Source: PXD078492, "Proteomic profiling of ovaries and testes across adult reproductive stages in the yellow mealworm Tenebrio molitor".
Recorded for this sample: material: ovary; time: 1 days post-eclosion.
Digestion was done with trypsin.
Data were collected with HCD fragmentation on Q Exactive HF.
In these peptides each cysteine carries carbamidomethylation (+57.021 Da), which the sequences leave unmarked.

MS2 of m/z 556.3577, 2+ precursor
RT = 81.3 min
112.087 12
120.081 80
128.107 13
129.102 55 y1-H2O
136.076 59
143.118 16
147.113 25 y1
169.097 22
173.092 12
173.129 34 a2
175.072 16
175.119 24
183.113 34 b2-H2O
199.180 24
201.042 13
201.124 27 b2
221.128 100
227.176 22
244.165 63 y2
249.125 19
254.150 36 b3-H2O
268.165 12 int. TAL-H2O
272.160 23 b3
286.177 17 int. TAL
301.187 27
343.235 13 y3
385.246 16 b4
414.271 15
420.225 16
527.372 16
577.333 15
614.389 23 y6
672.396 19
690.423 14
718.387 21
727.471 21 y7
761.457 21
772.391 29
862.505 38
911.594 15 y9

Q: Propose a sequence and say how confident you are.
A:
1. VTALITAVVPK: very high
Likely also present: TFTAIYLGPK (2+, m/z 555.81): 249.125 b2, 301.187 y3, 414.271 y4, 577.333 y5, 690.423 y6, 761.457 y7, 862.505 y8